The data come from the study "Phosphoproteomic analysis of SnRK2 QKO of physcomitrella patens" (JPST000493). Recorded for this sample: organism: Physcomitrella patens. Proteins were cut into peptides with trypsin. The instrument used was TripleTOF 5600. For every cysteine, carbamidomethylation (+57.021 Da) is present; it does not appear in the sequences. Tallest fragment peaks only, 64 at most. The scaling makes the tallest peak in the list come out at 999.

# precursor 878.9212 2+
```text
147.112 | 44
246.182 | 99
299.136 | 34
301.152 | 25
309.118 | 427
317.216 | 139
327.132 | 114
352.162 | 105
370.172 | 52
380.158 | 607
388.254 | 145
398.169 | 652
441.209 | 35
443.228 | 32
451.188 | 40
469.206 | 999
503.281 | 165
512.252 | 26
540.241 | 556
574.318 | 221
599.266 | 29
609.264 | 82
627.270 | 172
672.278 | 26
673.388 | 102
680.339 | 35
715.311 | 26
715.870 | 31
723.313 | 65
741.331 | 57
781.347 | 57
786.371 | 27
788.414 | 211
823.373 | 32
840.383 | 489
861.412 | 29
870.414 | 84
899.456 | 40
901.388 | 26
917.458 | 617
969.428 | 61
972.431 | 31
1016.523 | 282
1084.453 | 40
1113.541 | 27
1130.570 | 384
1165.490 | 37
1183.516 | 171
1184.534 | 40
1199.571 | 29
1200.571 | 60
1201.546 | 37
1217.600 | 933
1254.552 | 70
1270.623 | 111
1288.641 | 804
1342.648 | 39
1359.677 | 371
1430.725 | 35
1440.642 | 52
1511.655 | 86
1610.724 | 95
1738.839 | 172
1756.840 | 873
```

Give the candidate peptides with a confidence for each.
[-17.0265]-QAGSAAASNVEDVADAAVK
Posterior probability: 99%

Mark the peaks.
147.112 -> y1, 246.182 -> y2, 317.216 -> y3, 388.254 -> y4, 503.281 -> y5, 574.318 -> y6, 673.388 -> y7, 788.414 -> y8, 917.458 -> y9, 1016.523 -> y10, 1130.570 -> y11, 1217.600 -> y12, 1288.641 -> y13, 1359.677 -> y14, 680.339 -> y14²⁺, 1430.725 -> y15, 715.870 -> y15²⁺, 327.132 -> b4, 398.169 -> b5, 469.206 -> b6, 540.241 -> b7, 627.270 -> b8, 840.383 -> b10, 969.428 -> b11, 1084.453 -> b12, 1183.516 -> b13, 1254.552 -> b14, 1440.642 -> b16, 1511.655 -> b17, 1610.724 -> b18, 899.456 -> y9-H2O, 1113.541 -> y11-NH3, 1199.571 -> y12-H2O, 1200.571 -> y12-NH3, 1270.623 -> y13-H2O, 1342.648 -> y14-NH3, 309.118 -> b4-H2O, 380.158 -> b5-H2O, 451.188 -> b6-H2O, 609.264 -> b8-H2O, 723.313 -> b9-H2O, 823.373 -> b10-NH3, 1165.490 -> b13-H2O, 299.136 -> a4, 370.172 -> a5, 441.209 -> a6, 870.414 -> precursor-NH3²⁺, 1756.840 -> precursor, 301.152 -> int SNV

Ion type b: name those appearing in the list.
b4, b5, b6, b7, b8, b10, b11, b12, b13, b14, b16, b17 and b18.

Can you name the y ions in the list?
y1, y2, y3, y4, y5, y6, y7, y8, y9, y10, y11, y12, y13, y14 and y15.

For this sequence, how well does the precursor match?
The computed m/z is 878.9210; the error is therefore +0.2 ppm.

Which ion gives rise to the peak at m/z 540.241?
m/z 540.241 = b7; the first 7 residues (QAGSAAA), charge 1+.